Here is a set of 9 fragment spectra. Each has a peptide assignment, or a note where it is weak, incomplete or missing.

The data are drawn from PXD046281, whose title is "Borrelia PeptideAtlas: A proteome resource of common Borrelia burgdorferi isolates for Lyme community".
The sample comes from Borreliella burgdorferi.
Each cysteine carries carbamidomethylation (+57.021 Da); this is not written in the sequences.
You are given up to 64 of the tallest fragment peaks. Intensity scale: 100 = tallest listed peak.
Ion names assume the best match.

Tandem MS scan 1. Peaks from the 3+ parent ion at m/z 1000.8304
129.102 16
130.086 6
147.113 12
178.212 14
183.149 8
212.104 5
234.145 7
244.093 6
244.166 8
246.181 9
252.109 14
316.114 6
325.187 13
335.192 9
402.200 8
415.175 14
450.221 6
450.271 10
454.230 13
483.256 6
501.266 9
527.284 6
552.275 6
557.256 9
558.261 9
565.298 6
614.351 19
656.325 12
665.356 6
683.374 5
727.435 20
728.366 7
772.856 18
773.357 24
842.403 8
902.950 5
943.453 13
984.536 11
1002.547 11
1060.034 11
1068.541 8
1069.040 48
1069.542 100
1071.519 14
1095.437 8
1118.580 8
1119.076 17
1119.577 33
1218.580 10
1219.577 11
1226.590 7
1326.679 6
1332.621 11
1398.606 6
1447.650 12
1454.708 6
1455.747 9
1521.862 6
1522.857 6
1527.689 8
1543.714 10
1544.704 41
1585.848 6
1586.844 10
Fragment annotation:
* 129.102 = y1-H2O
* 130.086 = y1-NH3
* 147.113 = y1
* 246.181 = y2
* 402.200 = b4
* 450.271 = y4
* 483.256 = b5-H2O
* 501.266 = b5
* 552.275 = int PIN(deam)EP
* 565.298 = y5
* 614.351 = b6
* 727.435 = b7
* 728.366 = y6
* 772.856 = y13(2+)
* 773.357 = y13(2+) isotope
* 842.403 = y7
* 943.453 = y8
* 984.536 = b10-H2O
* 1002.547 = b10
* 1071.519 = y9
* 1218.580 = y10
* 1219.577 = y10 isotope
* 1332.621 = y11
* 1447.650 = y12
* 1527.689 = y13-NH3
* 1544.704 = y13
Best hit: TGDKVIISTSPIN(deam)EPN(deam)NFQTNYDGFVK
Confidence: 70%
Could also be: TGDKVIISTSPIN(deam)EPNNFQTNYDGFVK at M+1 10%; TGDKVIISTSPIN(deam)EPNN(deam)FQTNYDGFVK 5%

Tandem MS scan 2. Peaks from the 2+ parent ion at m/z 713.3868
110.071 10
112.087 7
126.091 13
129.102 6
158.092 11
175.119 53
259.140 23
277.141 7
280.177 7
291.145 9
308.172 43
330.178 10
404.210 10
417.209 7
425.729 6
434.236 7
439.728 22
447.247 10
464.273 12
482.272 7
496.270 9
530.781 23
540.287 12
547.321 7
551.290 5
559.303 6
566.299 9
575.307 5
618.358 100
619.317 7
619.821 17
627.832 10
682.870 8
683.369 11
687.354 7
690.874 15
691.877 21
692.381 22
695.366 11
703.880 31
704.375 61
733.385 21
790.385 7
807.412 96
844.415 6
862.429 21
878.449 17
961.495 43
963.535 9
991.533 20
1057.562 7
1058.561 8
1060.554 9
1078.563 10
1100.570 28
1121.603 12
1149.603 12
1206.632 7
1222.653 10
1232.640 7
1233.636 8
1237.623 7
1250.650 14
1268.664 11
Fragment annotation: no assignments
Best hit: none found

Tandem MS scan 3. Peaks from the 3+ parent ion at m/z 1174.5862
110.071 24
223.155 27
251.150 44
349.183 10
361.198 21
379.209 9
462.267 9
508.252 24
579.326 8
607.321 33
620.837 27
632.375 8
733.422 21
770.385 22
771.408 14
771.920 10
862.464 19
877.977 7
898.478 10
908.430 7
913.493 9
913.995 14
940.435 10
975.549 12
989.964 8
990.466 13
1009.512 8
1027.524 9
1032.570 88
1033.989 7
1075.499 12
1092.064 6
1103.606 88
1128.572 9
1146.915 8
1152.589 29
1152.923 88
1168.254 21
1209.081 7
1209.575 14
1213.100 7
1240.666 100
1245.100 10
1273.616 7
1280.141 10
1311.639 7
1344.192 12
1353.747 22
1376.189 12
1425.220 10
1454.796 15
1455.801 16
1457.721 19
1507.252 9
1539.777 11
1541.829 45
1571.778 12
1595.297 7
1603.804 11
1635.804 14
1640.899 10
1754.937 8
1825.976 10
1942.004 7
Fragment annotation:
* 110.071 = immonium H
* 223.155 = a2
* 251.150 = b2
* 349.183 = y3
* 361.198 = b3-H2O
* 379.209 = b3
* 462.267 = y4
* 508.252 = b4
* 579.326 = a5
* 607.321 = b5
* 620.837 = y12(2+)
* 632.375 = y6
* 733.422 = y7
* 770.385 = b6
* 862.464 = y8
* 877.977 = y17(2+)
* 898.478 = b7
* 913.493 = y18(2+)
* 913.995 = y18(2+) isotope
* 940.435 = b15(2+)
* 975.549 = y9
* 989.964 = b16(2+)
* 990.466 = b16(2+) isotope
* 1009.512 = b8-H2O
* 1027.524 = b8
* 1032.570 = y10
* 1075.499 = b18-NH3(2+)
* 1092.064 = y21(2+)
* 1103.606 = y11
* 1152.589 = precursor-CH4SO(3+)
* 1152.923 = precursor-CH4SO(3+) isotope
* 1168.254 = precursor-NH3(3+)
* 1209.081 = b20(2+)
* 1209.575 = b20(2+) isotope
* 1240.666 = y12
* 1273.616 = b10-CH4SO
* 1311.639 = y24(2+)
* 1353.747 = y13
* 1454.796 = y14
* 1455.801 = y14 isotope
* 1541.829 = y15
* 1640.899 = y16
* 1754.937 = y17
* 1825.976 = y18
Best hit: HLQEVYKEM(ox)YLEDANVSTIHAGLETGIISSR at M+2
Confidence: 85%
Could also be: HLQEVYKEM(ox)YLEDAN(deam)VSTIHAGLETGIISSR at M+1 15%
The extra dalton could be deamidation or an isotope peak.
Calculated mass: 3518.7351 Da; Share of listed intensity explained: 83%; Bonds covered: 23 of 30

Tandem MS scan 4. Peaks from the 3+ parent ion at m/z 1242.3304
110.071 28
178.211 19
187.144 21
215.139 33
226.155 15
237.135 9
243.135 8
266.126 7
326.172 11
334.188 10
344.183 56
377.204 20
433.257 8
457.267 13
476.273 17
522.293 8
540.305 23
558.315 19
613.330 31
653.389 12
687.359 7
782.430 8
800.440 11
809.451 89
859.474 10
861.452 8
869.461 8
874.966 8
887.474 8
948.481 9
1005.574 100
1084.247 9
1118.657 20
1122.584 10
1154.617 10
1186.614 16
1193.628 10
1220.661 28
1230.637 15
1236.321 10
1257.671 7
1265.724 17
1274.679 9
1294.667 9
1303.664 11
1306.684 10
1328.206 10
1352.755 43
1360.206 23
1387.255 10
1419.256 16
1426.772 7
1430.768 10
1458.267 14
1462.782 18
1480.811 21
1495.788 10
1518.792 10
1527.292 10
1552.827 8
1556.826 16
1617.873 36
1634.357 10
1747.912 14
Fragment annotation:
* 110.071 = immonium H
* 187.144 = a2
* 215.139 = b2
* 226.155 = int PK
* 237.135 = int VH
* 243.135 = int LE
* 266.126 = int HQ
* 326.172 = b3-H2O
* 334.188 = int PVH
* 344.183 = b3
* 377.204 = y3
* 433.257 = int VPVH
* 457.267 = b4
* 476.273 = y4
* 540.305 = b5-H2O
* 558.315 = b5
* 613.330 = y5
* 653.389 = b6-H2O
* 782.430 = b7-H2O
* 800.440 = b7
* 809.451 = y7
* 859.474 = a8
* 869.461 = b8-H2O
* 887.474 = b8
* 1005.574 = y9
* 1118.657 = y10
* 1122.584 = b19(2+)
* 1186.614 = b20(2+)
* 1220.661 = precursor-CH4SO(3+)
* 1236.321 = precursor-NH3(3+)
* 1265.724 = y11
* 1274.679 = y22-CH4SO(2+)
* 1294.667 = b22-H2O(2+)
* 1303.664 = b22(2+)
* 1306.684 = y22(2+)
* 1352.755 = y12
* 1360.206 = b23(2+)
* 1387.255 = y24-CH4SO(2+)
* 1419.256 = y24(2+)
* 1430.768 = y25-CH4SO(2+)
* 1458.267 = b25(2+)
* 1462.782 = y25(2+)
* 1480.811 = y13
* 1518.792 = y26-NH3(2+)
* 1527.292 = y26(2+)
* 1617.873 = y14
* 1634.357 = y28(2+)
* 1747.912 = b15
Best hit: TLEITLESPKPYFIDM(ox)LVHQSFIPVPVHVTEK at M+1
Confidence: 99%
Calculated mass: 3722.9634 Da; Share of listed intensity explained: 85%; Bonds covered: 19 of 31

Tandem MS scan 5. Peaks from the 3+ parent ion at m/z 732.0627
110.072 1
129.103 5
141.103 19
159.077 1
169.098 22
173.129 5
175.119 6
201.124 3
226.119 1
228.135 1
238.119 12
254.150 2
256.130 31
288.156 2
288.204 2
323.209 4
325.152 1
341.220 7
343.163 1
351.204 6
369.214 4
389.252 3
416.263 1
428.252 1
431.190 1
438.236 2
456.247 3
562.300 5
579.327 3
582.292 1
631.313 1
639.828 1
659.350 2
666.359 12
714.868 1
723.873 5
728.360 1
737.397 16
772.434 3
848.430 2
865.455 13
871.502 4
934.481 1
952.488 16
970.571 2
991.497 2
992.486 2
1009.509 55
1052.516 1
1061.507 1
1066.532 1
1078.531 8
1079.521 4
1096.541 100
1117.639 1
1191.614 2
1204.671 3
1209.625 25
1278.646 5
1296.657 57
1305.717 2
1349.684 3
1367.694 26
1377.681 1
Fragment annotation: no assignments
Best hit: no reliable match

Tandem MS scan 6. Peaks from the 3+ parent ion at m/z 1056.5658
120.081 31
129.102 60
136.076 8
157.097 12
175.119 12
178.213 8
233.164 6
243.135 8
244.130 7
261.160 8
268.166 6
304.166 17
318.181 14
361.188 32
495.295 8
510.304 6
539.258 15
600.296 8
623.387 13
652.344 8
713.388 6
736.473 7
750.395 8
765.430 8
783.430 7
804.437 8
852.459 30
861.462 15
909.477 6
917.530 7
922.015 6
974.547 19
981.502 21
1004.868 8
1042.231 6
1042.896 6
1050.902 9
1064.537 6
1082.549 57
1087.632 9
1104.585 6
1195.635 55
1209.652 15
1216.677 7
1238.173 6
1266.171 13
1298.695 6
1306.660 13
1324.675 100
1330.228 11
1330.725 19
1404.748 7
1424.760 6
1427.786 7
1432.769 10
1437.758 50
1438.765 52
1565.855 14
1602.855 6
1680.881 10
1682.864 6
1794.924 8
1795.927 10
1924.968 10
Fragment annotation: no assignments
Best hit: no confident match

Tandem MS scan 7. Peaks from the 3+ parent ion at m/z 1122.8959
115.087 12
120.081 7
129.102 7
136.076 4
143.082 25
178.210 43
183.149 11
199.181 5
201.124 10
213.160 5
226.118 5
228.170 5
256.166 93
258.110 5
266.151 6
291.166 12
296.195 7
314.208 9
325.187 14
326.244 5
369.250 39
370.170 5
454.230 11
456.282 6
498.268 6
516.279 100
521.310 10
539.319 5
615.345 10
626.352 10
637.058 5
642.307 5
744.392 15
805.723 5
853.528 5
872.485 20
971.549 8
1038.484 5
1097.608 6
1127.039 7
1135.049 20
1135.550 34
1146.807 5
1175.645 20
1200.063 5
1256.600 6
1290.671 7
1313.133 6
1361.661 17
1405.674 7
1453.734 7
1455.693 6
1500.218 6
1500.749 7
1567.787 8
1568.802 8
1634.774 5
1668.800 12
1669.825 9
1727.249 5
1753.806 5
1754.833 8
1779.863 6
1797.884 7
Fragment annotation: no assignments
Best hit: none found

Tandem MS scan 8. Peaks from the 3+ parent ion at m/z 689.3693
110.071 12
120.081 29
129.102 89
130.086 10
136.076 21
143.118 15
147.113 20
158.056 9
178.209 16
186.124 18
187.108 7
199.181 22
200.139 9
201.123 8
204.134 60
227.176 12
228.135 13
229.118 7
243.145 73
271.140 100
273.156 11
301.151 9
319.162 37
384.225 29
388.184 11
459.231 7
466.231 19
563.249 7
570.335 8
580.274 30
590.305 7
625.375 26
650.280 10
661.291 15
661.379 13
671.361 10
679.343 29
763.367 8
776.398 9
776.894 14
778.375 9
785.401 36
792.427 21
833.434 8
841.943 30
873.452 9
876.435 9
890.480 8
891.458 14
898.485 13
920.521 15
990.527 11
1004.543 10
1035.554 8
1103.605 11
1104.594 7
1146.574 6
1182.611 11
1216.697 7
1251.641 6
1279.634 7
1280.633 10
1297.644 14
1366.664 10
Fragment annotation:
* 120.081 = immonium F
* 129.102 = y1-H2O
* 130.086 = y1-NH3
* 147.113 = y1
* 186.124 = y2-H2O
* 187.108 = y2-NH3
* 204.134 = y2
* 273.156 = int SGK
* 301.151 = y3-H2O
* 319.162 = y3
* 388.184 = int SGKD
* 466.231 = y4
* 563.249 = y5-NH3
* 580.274 = y5
* 679.343 = y6
* 776.398 = y14-H2O(2+)
* 776.894 = y14-NH3(2+)
* 785.401 = y14(2+)
* 792.427 = y7
* 833.434 = y15-NH3(2+)
* 841.943 = y15(2+)
* 898.485 = y16(2+)
* 920.521 = y8
* 1035.554 = y9
* 1182.611 = y10
* 1279.634 = y11-H2O
* 1280.633 = y11-H2O isotope
* 1297.644 = y11
Best hit: (ac)-GGIILSGKDFDKLVNFN(deam)GK at M+1
Confidence: 99%
Calculated mass: 2064.0892 Da; Share of listed intensity explained: 51%; Bonds covered: 14 of 18

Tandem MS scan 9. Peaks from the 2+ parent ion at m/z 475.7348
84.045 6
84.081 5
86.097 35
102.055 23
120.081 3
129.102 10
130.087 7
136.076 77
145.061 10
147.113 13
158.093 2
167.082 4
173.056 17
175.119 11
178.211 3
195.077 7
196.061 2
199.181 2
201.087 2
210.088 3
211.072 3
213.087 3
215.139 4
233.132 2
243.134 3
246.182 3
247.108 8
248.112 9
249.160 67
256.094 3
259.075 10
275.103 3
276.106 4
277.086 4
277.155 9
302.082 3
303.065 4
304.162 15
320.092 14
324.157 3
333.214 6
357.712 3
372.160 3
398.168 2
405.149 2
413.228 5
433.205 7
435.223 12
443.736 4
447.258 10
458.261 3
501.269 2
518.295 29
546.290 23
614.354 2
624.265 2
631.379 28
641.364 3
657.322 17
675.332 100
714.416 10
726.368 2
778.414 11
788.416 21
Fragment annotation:
* 84.045 = immonium E-H2O
* 84.081 = immonium K-NH3
* 86.097 = immonium L/I
* 102.055 = immonium E
* 129.102 = y1-H2O
* 130.087 = y1-NH3
* 147.113 = y1
* 246.182 = y2
* 333.214 = y3
* 447.258 = y4
* 501.269 = y5-NH3
* 518.295 = y5
* 614.354 = y6-NH3
* 631.379 = y6
* 714.416 = y7-CH4SO
* 778.414 = y7
Best hit: (ac)-EM(ox)LANSVK at M+1
Confidence: 90%
Calculated mass: 948.4586 Da; Share of listed intensity explained: 28%; Bonds covered: 7 of 7